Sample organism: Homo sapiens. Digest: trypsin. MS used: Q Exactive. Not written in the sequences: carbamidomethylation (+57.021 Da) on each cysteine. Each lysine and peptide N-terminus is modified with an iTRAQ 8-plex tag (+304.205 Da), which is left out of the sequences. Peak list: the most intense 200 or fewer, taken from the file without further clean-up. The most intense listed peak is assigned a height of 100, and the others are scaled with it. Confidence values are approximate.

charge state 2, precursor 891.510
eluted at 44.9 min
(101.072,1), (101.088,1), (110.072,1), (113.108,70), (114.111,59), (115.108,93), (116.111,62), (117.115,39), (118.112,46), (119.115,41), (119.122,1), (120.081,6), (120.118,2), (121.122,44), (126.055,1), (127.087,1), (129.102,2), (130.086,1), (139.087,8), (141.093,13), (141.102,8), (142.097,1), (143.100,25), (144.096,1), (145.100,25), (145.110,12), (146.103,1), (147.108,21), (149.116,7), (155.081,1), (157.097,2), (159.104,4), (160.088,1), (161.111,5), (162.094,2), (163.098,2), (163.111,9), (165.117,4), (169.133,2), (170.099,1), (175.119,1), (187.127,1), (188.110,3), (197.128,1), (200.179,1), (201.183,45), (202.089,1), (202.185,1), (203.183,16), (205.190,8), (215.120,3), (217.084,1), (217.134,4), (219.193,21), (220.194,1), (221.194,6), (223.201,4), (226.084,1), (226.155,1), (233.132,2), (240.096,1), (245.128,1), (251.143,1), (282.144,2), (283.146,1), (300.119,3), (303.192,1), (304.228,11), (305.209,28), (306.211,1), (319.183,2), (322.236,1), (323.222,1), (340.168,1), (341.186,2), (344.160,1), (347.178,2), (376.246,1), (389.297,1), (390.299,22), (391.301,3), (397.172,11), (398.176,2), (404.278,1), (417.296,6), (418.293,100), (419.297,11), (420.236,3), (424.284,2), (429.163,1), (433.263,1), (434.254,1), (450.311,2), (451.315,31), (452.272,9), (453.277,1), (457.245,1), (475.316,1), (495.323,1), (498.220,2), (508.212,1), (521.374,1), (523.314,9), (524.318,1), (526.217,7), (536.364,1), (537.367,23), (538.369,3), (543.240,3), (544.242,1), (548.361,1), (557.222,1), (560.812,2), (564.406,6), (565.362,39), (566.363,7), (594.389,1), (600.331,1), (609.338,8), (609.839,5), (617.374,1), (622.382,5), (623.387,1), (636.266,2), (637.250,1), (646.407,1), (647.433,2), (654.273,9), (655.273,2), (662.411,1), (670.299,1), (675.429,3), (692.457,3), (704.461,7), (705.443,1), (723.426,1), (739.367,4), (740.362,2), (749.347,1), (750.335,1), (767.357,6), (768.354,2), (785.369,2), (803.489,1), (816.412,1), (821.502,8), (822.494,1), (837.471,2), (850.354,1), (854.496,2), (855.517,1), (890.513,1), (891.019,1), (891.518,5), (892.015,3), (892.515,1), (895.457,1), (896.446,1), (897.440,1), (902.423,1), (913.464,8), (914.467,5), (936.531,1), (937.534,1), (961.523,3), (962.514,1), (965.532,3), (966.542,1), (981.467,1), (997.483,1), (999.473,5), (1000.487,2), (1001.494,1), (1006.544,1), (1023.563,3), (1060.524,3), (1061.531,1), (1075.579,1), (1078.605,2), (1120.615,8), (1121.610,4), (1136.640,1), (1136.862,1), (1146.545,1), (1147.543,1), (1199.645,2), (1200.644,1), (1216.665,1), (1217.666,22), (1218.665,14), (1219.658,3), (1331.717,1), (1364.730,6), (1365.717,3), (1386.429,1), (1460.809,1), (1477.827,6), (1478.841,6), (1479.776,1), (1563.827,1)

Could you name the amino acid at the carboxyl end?
K, lysine.

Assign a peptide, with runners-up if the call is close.
#1 IFPPSDEQLK | 0.99

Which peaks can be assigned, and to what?
101.072 Q immonium, 113.108 tag reporter, 114.111 tag reporter, 115.108 tag reporter, 116.111 tag reporter, 117.115 tag reporter, 118.112 tag reporter, 119.115 tag reporter, 119.122 tag reporter, 120.118 tag reporter, 121.122 tag reporter, 282.144 internal-PPS, 283.146 internal-PPS 13C, 300.119 internal-PSD, 390.299 a1, 391.301 a1 13C, 397.172 internal-PPSD, 398.176 internal-PPSD 13C, 418.293 b1, 419.297 b1 13C, 429.163 internal-PSDE, 451.315 y1, 526.217 internal-PPSDE, 537.367 a2, 538.369 a2 13C, 557.222 internal-PSDEQ, 560.812 y7 2+, 564.406 y2, 565.362 b2, 566.363 b2 13C, 600.331 y8-H2O 2+, 609.338 y8 2+, 609.839 y8 2+ 13C, 654.273 internal-PPSDEQ, 655.273 internal-PPSDEQ 13C, 662.411 b3, 670.299 internal-PSDEQL, 675.429 y3-NH3, 692.457 y3, 803.489 y4-H2O, 821.502 y4, 891.518 p 2+, 892.015 p 2+ 13C, 892.515 p 2+ 13C2, 936.531 y5, 961.523 b6, 1006.544 y6-NH3, 1023.563 y6, 1120.615 y7, 1121.610 y7 13C, 1199.645 y8-H2O, 1200.644 y8-H2O 13C, 1217.666 y8, 1218.665 y8 13C, 1219.658 y8 13C2, 1331.717 b9, 1364.730 y9